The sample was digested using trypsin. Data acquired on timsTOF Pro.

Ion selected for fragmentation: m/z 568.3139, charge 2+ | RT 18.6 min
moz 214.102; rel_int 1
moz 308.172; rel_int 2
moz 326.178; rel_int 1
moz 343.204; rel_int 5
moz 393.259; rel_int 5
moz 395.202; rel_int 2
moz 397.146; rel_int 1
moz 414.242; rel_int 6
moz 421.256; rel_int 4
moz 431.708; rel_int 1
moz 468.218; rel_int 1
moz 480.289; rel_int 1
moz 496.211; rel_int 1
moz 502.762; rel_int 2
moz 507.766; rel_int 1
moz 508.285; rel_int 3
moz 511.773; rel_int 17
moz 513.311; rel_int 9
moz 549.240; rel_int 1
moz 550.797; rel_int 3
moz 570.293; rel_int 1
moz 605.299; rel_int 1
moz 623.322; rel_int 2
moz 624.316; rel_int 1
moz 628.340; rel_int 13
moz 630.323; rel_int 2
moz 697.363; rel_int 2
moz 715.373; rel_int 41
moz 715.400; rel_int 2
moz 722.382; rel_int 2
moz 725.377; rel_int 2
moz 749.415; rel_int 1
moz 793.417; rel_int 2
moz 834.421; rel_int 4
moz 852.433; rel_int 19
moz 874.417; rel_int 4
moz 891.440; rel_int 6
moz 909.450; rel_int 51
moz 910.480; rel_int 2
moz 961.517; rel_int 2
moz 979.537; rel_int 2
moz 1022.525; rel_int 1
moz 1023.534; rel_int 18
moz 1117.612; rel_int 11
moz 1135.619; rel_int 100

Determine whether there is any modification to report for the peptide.
None to report.

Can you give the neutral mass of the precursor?
Mass (neutral) 1134.613 Da, computed as (m/z − 1.00728) × 2.

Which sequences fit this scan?
ILGHSDVAPAR [99%]

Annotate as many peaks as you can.
precursor 1135.619, y9 909.450, y7 715.373, y8 852.433, y10++ 511.773, y6 628.340, y5 513.311, y9-H2O 891.440, y4 414.242, a4 393.259, y3 343.204, b4 421.256, y8-H2O 834.421, b5 508.285, b8 793.417, b10 961.517, b6 623.322, b7 722.382, y10-H2O++ 502.762, internal-LGH 308.172, internal-LGHS 395.202, y7-H2O 697.363, a5 480.289, y3-NH3 326.178, b6-H2O 605.299, y10 1022.525, internal-GHSD 397.146

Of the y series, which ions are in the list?
y3, y4, y5, y6, y7, y8, y9 and y10.

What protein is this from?
N-acetylmuramoyl-L-alanine amidase (CCNA_02650, A0A0H3CAA9), residues 130 to 140.

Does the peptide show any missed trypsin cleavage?
Missed cleavages: none.